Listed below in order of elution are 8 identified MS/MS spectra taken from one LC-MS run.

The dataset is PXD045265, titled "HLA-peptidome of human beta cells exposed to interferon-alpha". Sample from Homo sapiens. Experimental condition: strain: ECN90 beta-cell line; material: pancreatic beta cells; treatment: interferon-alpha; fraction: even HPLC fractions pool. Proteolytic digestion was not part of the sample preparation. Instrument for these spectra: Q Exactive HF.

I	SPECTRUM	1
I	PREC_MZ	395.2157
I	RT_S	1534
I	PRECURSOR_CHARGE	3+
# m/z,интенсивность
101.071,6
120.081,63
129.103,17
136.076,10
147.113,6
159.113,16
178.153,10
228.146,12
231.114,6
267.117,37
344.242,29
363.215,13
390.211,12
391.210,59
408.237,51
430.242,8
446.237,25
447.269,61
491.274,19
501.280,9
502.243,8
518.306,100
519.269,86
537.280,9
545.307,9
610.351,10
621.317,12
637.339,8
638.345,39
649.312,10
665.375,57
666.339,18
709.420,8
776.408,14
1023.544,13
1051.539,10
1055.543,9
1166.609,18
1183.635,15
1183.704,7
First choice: RAYQFAGRSK 0.99
Intensity explained: 68%
Observed mass: 1182.625 Da
Fragment assignments:
101.071: immonium Q
120.081: immonium F
129.103: y1-H2O
136.076: immonium Y
147.113: y1
228.146: b2
363.215: a3
391.210: b3
430.242: y4-NH3
447.269: y4
491.274: a4
501.280: y5-NH3
502.243: b4-NH3
518.306: y5
519.269: b4
638.345: a5
649.312: b5-NH3
665.375: y6
666.339: b5
776.408: y7-NH3
1183.635: precursor

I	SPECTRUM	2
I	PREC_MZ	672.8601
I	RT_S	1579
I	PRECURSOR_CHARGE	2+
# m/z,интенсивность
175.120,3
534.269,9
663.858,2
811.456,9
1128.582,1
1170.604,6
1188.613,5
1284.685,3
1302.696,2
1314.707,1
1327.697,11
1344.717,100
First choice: RVYDPASPQRR 0.90
Intensity explained: 88%
Observed mass: 1343.706 Da
Fragment assignments:
175.120: y1
534.269: b4
663.858: precursor-H2O^2+
811.456: y7
1170.604: b10
1188.613: y10
1344.717: precursor

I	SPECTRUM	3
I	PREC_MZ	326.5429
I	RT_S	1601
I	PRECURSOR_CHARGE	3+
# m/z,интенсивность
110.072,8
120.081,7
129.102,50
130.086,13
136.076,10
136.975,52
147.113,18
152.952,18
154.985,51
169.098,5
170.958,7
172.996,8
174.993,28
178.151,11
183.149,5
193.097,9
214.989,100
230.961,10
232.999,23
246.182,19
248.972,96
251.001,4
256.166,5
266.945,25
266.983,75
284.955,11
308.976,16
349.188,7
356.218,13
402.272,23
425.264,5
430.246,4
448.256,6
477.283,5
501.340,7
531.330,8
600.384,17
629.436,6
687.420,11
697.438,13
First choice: KGYKVGVVK 0.90
Intensity explained: 21%
Observed mass: 976.607 Da
Fragment assignments:
129.102: y1-H2O
130.086: y1-NH3
136.076: immonium Y
147.113: y1
169.098: b2-NH3
246.182: y2
349.188: b3
402.272: y4
425.264: y8^2+
477.283: b4
501.340: y5
629.436: y6

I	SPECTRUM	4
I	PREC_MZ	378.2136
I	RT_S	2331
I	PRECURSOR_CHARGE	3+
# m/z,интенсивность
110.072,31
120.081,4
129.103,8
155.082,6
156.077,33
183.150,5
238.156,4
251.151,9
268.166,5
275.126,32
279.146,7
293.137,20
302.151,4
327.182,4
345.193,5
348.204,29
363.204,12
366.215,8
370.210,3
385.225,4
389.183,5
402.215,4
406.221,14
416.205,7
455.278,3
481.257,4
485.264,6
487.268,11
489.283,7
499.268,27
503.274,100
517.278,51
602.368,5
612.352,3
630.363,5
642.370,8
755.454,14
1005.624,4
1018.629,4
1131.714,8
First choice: KSFPGIPLHH 0.99
Intensity explained: 79%
Observed mass: 1131.619 Da
Fragment assignments:
110.072: immonium H
120.081: immonium F
155.082: internal PG
156.077: y1
251.151: internal LH
268.166: internal PGI
275.126: y2-H2O
293.137: y2
302.151: internal FPG
345.193: b3-H2O
348.204: internal PLH
363.204: b3
389.183: internal SFPG
406.221: y3
485.264: y4-H2O
489.283: b9^2+
499.268: b5-H2O
503.274: y4
517.278: b5
602.368: a6
612.352: b6-H2O
630.363: b6

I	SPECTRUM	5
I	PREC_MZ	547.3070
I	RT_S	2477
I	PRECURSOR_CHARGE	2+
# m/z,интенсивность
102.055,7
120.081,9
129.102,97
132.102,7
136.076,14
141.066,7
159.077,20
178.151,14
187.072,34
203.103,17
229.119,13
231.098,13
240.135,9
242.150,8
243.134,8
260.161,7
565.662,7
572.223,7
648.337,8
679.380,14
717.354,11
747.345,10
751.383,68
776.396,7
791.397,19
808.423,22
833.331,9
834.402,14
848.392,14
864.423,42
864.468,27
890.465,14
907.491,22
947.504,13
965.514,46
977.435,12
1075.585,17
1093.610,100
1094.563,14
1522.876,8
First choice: KTLPQMFTK 0.99
Intensity explained: 44%
Observed mass: 1092.599 Da
Fragment assignments:
120.081: immonium F
129.102: y1-H2O
751.383: y6
864.468: y7
947.504: b8
965.514: y8
1093.610: precursor
Likely interfering peptide: TEFDRQAEV (2+), giving b2 231.098, y6 717.354, b7 848.392, y7 864.423, b8 977.435

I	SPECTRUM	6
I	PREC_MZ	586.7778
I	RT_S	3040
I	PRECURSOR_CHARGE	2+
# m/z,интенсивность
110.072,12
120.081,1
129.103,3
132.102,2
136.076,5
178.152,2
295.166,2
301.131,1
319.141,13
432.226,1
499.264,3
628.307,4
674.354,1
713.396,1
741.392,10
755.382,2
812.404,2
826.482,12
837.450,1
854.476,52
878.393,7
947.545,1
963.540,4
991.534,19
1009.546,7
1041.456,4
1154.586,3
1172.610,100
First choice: KEFQSEEYL 0.90
Intensity explained: 7%
Observed mass: 1171.541 Da
Fragment assignments:
120.081: immonium F
132.102: y1
136.076: immonium Y
295.166: y2
878.393: b7
1041.456: b8

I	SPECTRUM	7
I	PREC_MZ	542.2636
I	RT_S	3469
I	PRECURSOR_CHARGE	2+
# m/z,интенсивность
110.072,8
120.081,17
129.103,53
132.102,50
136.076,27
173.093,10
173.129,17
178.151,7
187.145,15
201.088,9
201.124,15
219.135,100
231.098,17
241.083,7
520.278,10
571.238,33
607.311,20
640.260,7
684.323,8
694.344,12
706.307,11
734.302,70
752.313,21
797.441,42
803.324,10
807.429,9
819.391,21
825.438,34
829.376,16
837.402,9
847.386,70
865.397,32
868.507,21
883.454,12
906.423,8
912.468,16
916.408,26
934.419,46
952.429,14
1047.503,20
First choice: EESKDYLSL 0.99
Intensity explained: 59%
Observed mass: 1082.513 Da
Fragment assignments:
132.102: y1
136.076: immonium Y
201.124: y2-H2O
219.135: y2
231.098: a2
241.083: b2-H2O
520.278: internal KDYL
571.238: b5-H2O
734.302: b6-H2O
752.313: b6
807.429: y7-H2O
825.438: y7
837.402: a7
847.386: b7-H2O
865.397: b7
934.419: b8-H2O
952.429: b8

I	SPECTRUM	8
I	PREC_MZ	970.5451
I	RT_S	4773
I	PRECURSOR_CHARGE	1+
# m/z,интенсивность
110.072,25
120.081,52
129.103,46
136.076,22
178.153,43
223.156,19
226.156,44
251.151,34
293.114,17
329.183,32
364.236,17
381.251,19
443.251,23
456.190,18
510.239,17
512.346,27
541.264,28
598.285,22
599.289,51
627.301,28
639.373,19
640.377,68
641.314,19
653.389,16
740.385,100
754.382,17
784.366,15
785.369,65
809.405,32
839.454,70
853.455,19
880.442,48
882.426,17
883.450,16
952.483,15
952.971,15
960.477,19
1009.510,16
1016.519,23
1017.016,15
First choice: LETDPAIVI 0.98
Intensity explained: 19%
Observed mass: 969.538 Da
Fragment assignments:
512.346: y5
627.301: b6
740.385: b7
839.454: b8